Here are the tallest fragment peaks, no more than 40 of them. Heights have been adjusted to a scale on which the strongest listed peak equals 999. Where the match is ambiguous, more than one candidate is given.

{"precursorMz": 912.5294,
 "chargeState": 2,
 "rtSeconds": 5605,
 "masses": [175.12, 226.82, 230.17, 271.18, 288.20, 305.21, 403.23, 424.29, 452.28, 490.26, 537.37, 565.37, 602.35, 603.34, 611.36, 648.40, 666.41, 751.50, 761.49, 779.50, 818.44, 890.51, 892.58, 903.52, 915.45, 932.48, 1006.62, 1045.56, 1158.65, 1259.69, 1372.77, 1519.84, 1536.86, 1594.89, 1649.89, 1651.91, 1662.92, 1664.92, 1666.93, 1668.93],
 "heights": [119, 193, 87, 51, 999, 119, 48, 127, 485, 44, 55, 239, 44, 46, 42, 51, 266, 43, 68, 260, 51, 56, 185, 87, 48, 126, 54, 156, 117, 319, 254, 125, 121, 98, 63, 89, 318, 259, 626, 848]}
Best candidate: (tmtpro)-FITIINNTLSDIR, 99%
Modifications: a TMTpro tag on the N-terminus; Error: -1.9 ppm; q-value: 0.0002; Neutral mass: 1823.044 Da; Stretches of unproven order: N7-T8
Annotation: 175.12 (y1), 271.18 (y2-17), 288.20 (y2), 305.21 (cleaved tag), 403.23 (y3), 424.29 (a1), 452.28 (b1), 490.26 (y4), 537.37 (a2), 565.37 (b2), 603.34 (y5), 648.40 (b3-18), 666.41 (b3), 751.50 (a4), 761.49 (b4-18), 779.50 (b4), 818.44 (y7), 892.58 (b5), 903.52 (p-18^2), 915.45 (y8-17), 932.48 (y8), 1006.62 (b6), 1045.56 (y9), 1158.65 (y10), 1259.69 (y11), 1372.77 (y12), 1536.86 (b11)

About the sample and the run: Protein digestion was performed with trypsin. Instrument for these spectra: Orbitrap Fusion Lumos.